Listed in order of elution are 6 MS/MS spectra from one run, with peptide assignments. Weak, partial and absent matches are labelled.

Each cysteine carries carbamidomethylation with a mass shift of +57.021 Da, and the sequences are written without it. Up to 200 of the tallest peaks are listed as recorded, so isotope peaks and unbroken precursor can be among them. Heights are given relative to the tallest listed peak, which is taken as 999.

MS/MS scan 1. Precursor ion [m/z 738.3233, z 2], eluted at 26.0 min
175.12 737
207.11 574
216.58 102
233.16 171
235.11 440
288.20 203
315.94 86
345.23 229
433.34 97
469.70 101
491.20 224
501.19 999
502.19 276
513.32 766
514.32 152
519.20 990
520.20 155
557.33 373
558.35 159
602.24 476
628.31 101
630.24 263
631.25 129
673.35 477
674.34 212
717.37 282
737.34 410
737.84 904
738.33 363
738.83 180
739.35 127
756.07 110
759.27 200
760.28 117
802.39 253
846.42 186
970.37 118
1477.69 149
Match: AYLEEECPATLR plus an aluminium ion in place of three protons (+23.958 Da), site not determined (high)
Explained peaks: 175.12 -> y1, 207.11 -> a2, 235.11 -> b2, 288.20 -> y2, 501.19 -> b4, 502.19 -> b4 iso1, 557.33 -> y5, 602.24 -> a5, 630.24 -> b5, 631.25 -> b5 iso1, 717.37 -> y6, 759.27 -> b6, 846.42 -> y7

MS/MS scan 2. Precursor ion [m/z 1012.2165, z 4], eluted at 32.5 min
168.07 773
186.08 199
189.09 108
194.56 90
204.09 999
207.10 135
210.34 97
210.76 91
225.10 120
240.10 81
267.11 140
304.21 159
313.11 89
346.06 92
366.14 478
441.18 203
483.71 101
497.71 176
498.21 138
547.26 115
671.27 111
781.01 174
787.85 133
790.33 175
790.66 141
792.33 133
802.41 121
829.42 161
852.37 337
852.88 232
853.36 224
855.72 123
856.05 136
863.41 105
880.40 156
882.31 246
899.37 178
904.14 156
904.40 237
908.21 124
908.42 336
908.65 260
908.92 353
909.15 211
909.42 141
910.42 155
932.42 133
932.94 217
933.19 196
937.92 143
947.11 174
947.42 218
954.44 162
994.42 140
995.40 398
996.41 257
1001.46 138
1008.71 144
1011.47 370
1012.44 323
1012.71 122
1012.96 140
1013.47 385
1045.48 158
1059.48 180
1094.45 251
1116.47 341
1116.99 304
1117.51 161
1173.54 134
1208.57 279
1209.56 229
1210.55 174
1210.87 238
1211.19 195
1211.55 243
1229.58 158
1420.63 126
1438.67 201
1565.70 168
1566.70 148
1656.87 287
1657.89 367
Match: no confident match

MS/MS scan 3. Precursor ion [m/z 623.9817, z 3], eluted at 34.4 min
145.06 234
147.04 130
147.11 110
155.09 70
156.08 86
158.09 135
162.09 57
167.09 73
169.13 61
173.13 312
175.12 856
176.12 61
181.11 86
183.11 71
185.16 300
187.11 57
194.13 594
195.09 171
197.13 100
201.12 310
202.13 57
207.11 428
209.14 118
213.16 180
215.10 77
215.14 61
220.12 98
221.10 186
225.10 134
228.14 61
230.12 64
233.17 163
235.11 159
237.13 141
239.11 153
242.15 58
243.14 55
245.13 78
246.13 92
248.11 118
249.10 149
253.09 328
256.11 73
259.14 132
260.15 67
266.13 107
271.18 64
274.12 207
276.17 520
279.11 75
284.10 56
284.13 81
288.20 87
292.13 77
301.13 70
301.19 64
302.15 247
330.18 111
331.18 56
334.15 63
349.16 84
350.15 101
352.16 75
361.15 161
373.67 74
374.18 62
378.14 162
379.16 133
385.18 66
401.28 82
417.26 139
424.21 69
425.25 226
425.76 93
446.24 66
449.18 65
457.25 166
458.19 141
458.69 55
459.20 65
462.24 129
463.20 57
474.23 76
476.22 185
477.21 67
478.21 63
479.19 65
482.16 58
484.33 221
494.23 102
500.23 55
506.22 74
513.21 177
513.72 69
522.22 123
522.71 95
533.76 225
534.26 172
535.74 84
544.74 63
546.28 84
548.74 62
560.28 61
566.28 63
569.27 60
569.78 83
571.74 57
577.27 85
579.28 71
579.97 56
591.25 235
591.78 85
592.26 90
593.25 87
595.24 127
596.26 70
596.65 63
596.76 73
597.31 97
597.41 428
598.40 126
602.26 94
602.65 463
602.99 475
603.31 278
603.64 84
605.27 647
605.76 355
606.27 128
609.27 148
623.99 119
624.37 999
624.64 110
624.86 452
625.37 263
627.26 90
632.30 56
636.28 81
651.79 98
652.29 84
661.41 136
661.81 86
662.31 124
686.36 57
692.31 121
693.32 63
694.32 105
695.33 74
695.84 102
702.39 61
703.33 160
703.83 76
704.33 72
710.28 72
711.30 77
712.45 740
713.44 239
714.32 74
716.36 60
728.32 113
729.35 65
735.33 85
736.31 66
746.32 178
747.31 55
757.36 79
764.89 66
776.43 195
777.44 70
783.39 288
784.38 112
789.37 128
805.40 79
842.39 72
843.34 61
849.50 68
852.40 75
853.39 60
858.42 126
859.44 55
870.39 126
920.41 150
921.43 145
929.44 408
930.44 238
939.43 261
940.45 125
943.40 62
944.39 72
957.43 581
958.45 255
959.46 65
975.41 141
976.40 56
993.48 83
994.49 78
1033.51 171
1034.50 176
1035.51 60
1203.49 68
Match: FLRPGD[-18.0106]DSSHDLM[+15.9949]LLR (low); alternatively FLRPGDD[-18.0106]SSHDLM[+15.9949]LLR (low); alternatively FLRPGDDS[-18.0106]SHDLM[+15.9949]LLR (very low); alternatively FLRPGDDSS[-18.0106]HDLM[+15.9949]LLR (very low)
Explained peaks under the best match: 158.09 -> y1-NH3, 175.12 -> y1, 176.12 -> y1 iso1, 233.17 -> a2, 243.14 -> b2-H2O, 271.18 -> y2-NH3, 288.20 -> y2, 401.28 -> y3, 417.26 -> b3, 425.25 -> y7-CH4SO^2, 425.76 -> y7-CH4SO^2 iso1, 457.25 -> y7^2, 513.21 -> HDLM[+15.9949] internal, 596.26 -> b11-H2O^2, 596.76 -> b11-NH3^2, 605.27 -> b11^2, 605.76 -> b11^2 iso1, 661.41 -> y5, 661.81 -> b12^2, 735.33 -> b13^2, 776.43 -> y6, 783.39 -> b7, 805.40 -> y14^2, 849.50 -> y7-CH4SO, 852.40 -> b8-H2O, 853.39 -> b8-NH3, 870.39 -> b8, 939.43 -> b9-H2O, 957.43 -> b9

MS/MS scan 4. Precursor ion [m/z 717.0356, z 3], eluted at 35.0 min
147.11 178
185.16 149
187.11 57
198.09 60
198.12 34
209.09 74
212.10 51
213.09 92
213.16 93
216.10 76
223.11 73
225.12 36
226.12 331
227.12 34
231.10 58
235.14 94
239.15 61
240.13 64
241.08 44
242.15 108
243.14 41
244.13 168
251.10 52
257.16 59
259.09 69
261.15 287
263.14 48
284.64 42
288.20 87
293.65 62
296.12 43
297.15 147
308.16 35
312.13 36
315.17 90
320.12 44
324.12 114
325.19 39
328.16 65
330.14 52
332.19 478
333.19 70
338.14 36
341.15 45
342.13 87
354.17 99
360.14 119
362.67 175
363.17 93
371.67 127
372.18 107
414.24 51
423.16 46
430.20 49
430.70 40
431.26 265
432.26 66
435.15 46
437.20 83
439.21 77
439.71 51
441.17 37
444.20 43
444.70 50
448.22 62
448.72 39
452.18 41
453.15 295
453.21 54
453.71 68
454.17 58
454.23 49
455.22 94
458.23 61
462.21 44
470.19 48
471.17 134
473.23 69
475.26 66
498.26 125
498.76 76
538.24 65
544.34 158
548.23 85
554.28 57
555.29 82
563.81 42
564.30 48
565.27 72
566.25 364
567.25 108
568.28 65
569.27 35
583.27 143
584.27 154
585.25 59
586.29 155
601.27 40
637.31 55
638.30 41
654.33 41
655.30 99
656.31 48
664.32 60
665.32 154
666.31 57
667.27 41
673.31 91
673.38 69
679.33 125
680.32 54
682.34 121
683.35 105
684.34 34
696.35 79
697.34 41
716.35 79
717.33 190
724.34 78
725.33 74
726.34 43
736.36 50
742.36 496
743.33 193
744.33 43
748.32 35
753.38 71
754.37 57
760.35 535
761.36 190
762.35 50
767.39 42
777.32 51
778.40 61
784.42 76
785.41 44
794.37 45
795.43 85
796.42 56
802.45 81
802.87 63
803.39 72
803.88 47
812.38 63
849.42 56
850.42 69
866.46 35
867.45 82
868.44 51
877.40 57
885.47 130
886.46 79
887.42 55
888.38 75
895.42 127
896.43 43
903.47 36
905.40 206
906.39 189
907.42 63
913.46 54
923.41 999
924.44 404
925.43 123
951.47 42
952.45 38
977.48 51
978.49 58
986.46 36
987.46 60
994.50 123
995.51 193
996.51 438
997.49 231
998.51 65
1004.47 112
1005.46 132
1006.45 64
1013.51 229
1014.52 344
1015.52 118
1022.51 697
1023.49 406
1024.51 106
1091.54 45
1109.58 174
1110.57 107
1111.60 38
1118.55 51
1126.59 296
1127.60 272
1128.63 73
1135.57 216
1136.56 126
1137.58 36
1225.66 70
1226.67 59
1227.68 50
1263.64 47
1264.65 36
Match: not identified

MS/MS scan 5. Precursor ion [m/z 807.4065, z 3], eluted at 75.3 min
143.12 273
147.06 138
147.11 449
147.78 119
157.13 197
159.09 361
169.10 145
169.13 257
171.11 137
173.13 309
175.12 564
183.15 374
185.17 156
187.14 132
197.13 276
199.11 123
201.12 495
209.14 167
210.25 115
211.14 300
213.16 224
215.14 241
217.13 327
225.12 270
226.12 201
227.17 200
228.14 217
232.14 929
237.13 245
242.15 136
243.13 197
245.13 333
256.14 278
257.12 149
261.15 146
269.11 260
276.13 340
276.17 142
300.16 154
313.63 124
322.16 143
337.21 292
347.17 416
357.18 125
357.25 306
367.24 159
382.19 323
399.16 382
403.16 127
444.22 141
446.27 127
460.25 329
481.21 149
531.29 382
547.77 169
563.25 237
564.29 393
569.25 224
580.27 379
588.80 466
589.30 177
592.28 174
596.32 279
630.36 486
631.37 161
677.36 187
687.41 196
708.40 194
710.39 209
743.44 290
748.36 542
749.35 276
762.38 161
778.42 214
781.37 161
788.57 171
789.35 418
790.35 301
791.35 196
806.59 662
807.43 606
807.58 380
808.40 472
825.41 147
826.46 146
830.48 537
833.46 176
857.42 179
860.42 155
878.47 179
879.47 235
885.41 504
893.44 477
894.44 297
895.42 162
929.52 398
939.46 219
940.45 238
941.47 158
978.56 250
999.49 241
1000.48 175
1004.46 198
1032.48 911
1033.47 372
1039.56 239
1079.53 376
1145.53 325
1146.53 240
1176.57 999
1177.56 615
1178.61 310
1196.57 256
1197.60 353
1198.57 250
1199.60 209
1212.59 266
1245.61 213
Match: no confident match

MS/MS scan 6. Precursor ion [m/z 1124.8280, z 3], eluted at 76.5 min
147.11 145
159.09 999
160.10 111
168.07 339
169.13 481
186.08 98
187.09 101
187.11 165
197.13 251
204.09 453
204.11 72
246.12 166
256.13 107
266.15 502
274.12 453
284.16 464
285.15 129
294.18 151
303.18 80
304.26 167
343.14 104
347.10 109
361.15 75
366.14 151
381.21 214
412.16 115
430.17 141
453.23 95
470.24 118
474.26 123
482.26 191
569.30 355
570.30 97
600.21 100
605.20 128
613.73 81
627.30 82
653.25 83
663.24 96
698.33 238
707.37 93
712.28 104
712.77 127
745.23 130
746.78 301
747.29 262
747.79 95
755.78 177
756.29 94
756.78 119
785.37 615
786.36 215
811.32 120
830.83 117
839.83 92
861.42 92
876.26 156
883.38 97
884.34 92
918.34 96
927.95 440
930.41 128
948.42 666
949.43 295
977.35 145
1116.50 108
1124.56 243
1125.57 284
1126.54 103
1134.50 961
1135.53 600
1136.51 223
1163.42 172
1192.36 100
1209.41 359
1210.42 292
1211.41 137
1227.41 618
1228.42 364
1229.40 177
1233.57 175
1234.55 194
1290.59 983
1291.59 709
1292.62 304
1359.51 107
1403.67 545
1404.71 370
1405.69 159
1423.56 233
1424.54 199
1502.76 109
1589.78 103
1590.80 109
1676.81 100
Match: CGENM[+15.9949]HMTSYPVSWSSVIGVWYSESTSFK (high); alternatively CGENMHM[+15.9949]TSYPVSWSSVIGVWYSESTSFK (very low)
Explained peaks under the best match: 147.11 -> y1, 159.09 -> imm W, 160.10 -> imm W iso1, 169.13 -> PV-CO internal, 187.11 -> VS internal, 197.13 -> PV internal, 266.15 -> PVS-H2O internal, 284.16 -> PVS internal, 285.15 -> y5^2, 294.18 -> y2, 343.14 -> SWS-H2O internal, 347.10 -> b3, 361.15 -> SWS internal, 381.21 -> y3, 470.24 -> PVSW internal, 482.26 -> y4, 569.30 -> y5, 570.30 -> y5 iso1, 605.20 -> b10-H2O^2, 698.33 -> y6, 712.28 -> b12^2, 745.23 -> b6, 746.78 -> b13-H2O^2, 747.29 -> b13-H2O^2 iso1, 747.79 -> b13-H2O^2 iso2, 755.78 -> b13^2, 785.37 -> y7, 839.83 -> b14-H2O^2, 876.26 -> b7, 930.41 -> y8-H2O, 948.42 -> y8, 949.43 -> y8 iso1, 977.35 -> b8, 1116.50 -> y9-H2O, 1134.50 -> y9, 1163.42 -> b10-CH4SO, 1209.41 -> b10-H2O, 1210.42 -> b10-H2O iso1, 1211.41 -> b10-H2O iso2, 1227.41 -> b10, 1233.57 -> y10, 1290.59 -> y11, 1291.59 -> y11 iso1, 1403.67 -> y12, 1423.56 -> b12, 1502.76 -> y13, 1589.78 -> y14, 1676.81 -> y15

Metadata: Taxonomy: Homo sapiens. Recorded for this sample: material: seminal plasma; clinical group: healthy normozoospermic fertile. Digestion protease: trypsin. Analysis was carried out on Q Exactive HF.